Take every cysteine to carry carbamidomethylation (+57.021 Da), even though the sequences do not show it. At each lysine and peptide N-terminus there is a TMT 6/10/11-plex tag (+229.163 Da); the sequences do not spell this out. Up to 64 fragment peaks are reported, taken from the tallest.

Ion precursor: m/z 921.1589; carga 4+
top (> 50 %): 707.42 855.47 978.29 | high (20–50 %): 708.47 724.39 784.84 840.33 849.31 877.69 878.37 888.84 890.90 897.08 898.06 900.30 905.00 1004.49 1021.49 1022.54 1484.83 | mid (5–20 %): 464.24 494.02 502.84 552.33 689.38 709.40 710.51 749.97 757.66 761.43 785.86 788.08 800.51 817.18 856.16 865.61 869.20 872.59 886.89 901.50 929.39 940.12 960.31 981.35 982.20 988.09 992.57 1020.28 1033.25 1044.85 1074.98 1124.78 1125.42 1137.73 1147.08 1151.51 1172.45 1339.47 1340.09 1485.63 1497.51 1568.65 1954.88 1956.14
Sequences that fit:
  LEEGVAS(ph)DEEEAEGAEPGSAPGQEPEAPPPATPQ | low, 60%
  anything else | low, 40%
Precursor neutral mass: 3680.606 Da
Fragment ions:
m/z 689.38: y7-H2O
m/z 707.42: y7
m/z 708.47: y7 M+1
m/z 757.66: b5
m/z 761.43: y8-NH3
m/z 800.51: a6 or b13-H3PO4^2+
m/z 897.08: precursor-H3PO4^4+
m/z 1004.49: y10
m/z 1339.47: b25-H3PO4^2+ or b24^2+
m/z 1497.51: b11
m/z 1568.65: b12
m/z 1954.88: b16

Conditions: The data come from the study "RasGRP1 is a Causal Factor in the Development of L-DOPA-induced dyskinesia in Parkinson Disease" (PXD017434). Taxonomy: Mus musculus. The sample: material: striatum; treatment: L-DOPA; extract: phosphopeptide enrichment (Fe-NTA). The protease used was trypsin. Mass spectrometer: Orbitrap Fusion. Fragmentation method: CID. Fragment masses are of low resolution, good to about 0.5 m/z.